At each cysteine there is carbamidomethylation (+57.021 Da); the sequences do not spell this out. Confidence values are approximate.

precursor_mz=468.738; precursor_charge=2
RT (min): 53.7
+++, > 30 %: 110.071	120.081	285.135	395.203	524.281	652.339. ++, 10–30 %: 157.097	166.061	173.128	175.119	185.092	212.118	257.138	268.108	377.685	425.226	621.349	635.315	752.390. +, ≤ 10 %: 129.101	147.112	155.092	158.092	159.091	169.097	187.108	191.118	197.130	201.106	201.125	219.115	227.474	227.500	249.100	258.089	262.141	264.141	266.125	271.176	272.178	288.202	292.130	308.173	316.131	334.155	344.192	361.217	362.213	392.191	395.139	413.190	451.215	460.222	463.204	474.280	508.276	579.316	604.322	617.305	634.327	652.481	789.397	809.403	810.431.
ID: FHQYSVR
Confidence in the match: 0.99
Elemental formula: C43H61N13O11
Theoretical neutral mass: 935.4613 Da
Matched intensity: 60%
Neutral mass: 935.461 Da
Specificity: one end was not made by the enzyme
Order not shown by the fragments: S5-V6
Explained peaks:
110.071  imm H
120.081  imm F
158.092  y1-NH3
169.097  int SV-H2O
175.119  y1
187.108  int SV
257.138  a2
266.125  int HQ
285.135  b2
292.130  int QY
344.192  y3-NH3
361.217  y3
395.203  y6²⁺
413.190  b3
460.222  parent-NH3²⁺
524.281  y4
634.327  y5-H2O
635.315  y5-NH3
652.339  y5
789.397  y6

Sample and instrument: The material is from Bos taurus. The sample: strain: Holstein; material: rumen epithelium. Digestion of the proteins employed trypsin. The measurements used Q Exactive HF as the mass spectrometer and HCD for fragmentation.